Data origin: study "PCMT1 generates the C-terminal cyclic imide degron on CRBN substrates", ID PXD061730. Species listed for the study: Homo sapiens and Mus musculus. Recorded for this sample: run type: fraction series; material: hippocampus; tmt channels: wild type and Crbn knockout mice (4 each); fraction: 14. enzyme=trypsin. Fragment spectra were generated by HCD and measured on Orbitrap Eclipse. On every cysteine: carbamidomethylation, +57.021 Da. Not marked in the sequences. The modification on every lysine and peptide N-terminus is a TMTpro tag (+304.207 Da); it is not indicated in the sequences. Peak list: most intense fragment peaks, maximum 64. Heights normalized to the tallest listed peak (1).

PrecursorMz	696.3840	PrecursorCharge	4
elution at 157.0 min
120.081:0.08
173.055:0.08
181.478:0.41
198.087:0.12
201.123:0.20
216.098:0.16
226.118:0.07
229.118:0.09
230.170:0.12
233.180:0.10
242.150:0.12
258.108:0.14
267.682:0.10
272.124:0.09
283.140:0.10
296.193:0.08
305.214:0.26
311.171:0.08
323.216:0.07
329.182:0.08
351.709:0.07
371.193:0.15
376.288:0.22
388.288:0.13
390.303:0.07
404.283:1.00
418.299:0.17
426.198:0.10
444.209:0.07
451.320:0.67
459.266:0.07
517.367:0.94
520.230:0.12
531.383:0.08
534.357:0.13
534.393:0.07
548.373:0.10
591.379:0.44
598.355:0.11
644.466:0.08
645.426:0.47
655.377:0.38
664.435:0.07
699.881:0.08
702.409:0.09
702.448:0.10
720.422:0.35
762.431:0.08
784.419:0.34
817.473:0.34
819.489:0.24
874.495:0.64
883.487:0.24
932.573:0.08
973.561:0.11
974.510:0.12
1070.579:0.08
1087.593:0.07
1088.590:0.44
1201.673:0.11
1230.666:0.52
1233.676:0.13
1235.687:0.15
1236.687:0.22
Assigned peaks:
- y1, 451.32
- y2, 598.36
- y3, 655.38
- y4, 784.42
- y5, 883.49
- b1, 404.28
- b2, 517.37
- b3, 645.43
- b4, 702.45
- b5, 817.47
- b6, 874.50
- b7, 973.56
- b8, 1088.59
- b9, 1201.67
- y2-CH4SO, 534.36
- y3-CH4SO, 591.38
- y4-CH4SO, 720.42
- y5-CH4SO, 819.49
- y6-CH4SO, 932.57
- b8-H2O, 1070.58
- a1, 376.29
- int(GD), 173.06
- int(NT-H2O), 198.09
- int(DI-CO), 201.12
- int(NT), 216.10
- int(DI), 229.12
- int(IQ), 242.15
- int(QE), 258.11
- int(DGV), 272.12
- int(INT-H2O), 311.17
- int(INT), 329.18
- int(LQE), 371.19
- int(DINT), 444.21
- tag ion, 305.21
Likeliest peptide: VIQGDGVDINTLQEIVEGM[+15.9949]K (99%)
Modifications: oxidation on M19; Elemental formula: C108[13C]14H206N26[15N]4O40S; Share of listed intensity explained: 71%; Cleavages seen: 14 of 19; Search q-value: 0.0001; Precursor neutral mass: 2781.507 Da